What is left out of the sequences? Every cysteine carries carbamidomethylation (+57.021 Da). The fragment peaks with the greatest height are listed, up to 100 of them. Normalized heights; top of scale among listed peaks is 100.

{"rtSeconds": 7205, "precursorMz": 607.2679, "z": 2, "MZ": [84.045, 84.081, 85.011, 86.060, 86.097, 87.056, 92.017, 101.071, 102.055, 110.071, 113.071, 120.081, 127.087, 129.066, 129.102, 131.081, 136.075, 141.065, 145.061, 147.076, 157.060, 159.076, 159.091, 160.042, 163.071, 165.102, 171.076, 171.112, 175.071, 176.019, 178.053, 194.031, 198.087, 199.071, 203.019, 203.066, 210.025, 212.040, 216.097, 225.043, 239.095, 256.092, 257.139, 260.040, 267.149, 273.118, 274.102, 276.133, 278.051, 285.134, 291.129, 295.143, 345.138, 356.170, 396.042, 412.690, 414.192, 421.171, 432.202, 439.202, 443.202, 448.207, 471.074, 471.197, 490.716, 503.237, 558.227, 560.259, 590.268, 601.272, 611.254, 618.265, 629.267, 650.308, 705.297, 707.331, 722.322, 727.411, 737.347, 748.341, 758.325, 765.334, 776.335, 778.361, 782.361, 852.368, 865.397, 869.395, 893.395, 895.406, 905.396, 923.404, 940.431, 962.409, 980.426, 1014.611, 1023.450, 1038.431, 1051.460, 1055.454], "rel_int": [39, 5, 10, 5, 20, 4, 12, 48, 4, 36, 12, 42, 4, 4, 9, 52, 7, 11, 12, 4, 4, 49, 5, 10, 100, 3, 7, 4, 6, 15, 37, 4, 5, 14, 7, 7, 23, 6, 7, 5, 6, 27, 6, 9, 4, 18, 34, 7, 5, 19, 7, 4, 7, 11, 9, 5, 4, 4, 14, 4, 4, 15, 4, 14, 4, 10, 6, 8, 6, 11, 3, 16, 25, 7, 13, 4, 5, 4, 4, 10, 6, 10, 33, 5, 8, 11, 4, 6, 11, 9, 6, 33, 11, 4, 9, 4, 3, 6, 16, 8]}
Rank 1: ASDAFHFFQSG (very high, 99%)
Molecular formula: C56H72N14O17
Monoisotopic mass: 1212.5200 Da
Share of listed intensity explained: 66%
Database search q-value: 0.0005
Neutral mass: 1212.521 Da
Peptide ends: one end was not made by the enzyme
Annotation: 163.07 y2, 131.08 a2, 159.08 b2, 101.07 immonium Q, 120.08 immonium F, 84.05 immonium Q-NH3, 110.07 immonium H, 274.10 b3, 776.34 b7, 923.40 b8, 256.09 b3-H2O, 629.27 b6, 285.13 FH internal, 273.12 y3-H2O, 1051.46 b9, 471.20 DAFH internal, 432.20 FHF internal, 705.30 y6-NH3, 145.06 y2-H2O, 356.17 AFH internal, 852.37 y7-NH3, 940.43 y8, 141.07 b2-H2O, 601.27 a6, 503.24 AFHF internal, 748.34 a7, 895.41 a8, 560.26 HFFQ internal, 1055.45 y9, 216.10 QS internal, 345.14 b4, 203.07 SD internal, 291.13 y3, 276.13 FQ internal, 175.07 SD-CO internal, 869.40 y7, 257.14 FH-CO internal, 1038.43 y9-NH3, 905.40 b8-H2O, 758.33 b7-H2O, 722.32 y6, 198.09 QS-H2O internal, 295.14 FF internal, 267.15 FF-CO internal, 421.17 y4-NH3, 611.25 b6-H2O

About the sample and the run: The study's record names Homo sapiens and Mus musculus. Proteins were proteolysed with trypsin. Which instrument? Q Exactive.